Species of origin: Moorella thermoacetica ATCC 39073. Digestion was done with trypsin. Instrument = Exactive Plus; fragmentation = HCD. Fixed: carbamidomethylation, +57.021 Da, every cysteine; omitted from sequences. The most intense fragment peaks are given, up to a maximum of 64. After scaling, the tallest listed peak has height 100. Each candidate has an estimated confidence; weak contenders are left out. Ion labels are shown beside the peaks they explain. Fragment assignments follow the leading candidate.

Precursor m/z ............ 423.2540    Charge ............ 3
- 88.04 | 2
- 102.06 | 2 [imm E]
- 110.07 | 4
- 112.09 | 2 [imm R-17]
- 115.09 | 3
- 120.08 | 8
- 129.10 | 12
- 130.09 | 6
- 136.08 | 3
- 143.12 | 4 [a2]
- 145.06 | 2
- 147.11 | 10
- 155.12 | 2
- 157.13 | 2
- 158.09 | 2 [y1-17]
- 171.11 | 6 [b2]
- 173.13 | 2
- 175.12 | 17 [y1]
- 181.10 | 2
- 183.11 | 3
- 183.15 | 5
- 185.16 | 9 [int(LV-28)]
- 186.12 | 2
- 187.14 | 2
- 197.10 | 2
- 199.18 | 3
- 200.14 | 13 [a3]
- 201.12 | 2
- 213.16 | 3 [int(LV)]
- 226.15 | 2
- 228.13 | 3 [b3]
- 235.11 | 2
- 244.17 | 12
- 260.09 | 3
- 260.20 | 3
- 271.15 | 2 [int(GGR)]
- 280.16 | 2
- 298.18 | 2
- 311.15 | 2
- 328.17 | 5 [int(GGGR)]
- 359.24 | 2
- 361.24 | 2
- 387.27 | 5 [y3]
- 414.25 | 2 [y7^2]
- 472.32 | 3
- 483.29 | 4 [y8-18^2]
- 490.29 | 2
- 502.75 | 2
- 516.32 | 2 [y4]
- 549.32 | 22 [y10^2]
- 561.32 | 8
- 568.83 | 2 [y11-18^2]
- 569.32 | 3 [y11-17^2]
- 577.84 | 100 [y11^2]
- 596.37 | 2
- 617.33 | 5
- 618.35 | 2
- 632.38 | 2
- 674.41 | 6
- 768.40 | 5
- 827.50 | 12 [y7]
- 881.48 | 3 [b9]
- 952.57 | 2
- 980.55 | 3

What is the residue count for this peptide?
12 residues.

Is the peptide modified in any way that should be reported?
No modifications to list.

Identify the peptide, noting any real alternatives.
LGGGRPTLELVR, almost certain
Apparently also in the isolation window: GKPTVIIAETIK [z=3] - y1 147.11, b2 186.12, y2 260.20, y3 361.24, y4 490.29, y5 561.32, b6 596.37, y6 674.41